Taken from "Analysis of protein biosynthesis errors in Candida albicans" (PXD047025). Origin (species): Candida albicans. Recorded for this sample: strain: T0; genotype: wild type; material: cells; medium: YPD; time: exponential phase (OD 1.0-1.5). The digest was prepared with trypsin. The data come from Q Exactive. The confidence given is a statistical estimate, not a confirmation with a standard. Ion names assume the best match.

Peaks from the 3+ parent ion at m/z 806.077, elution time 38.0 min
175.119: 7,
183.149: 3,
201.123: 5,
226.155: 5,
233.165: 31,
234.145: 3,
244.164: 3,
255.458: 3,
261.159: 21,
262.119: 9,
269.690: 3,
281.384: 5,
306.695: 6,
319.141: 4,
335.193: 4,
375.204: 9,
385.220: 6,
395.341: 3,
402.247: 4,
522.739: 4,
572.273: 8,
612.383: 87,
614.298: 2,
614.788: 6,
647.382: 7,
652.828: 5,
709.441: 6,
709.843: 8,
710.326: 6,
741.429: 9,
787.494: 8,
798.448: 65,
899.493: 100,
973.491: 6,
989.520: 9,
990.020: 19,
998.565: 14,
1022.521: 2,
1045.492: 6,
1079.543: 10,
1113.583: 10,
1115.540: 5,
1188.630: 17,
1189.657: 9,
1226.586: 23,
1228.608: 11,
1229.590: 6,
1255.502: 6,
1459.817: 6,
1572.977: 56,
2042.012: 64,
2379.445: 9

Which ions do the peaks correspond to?
175.119 is y1, 201.123 is int. VT, 226.155 is int. PK, 233.165 is a2, 261.159 is b2, 262.119 is int. FN, 306.695 is y5^2+, 375.204 is b3, 385.220 is y3-NH3, 402.247 is y3, 612.383 is y5, 709.843 is b12^2+, 741.429 is y6, 798.448 is y7, 899.493 is y8, 998.565 is y9, 1113.583 is y10, 1228.608 is y11, 2042.012 is y18

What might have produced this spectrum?
LFNPPKKDM[Oxidation]TDDVTGEPLVQR [confident]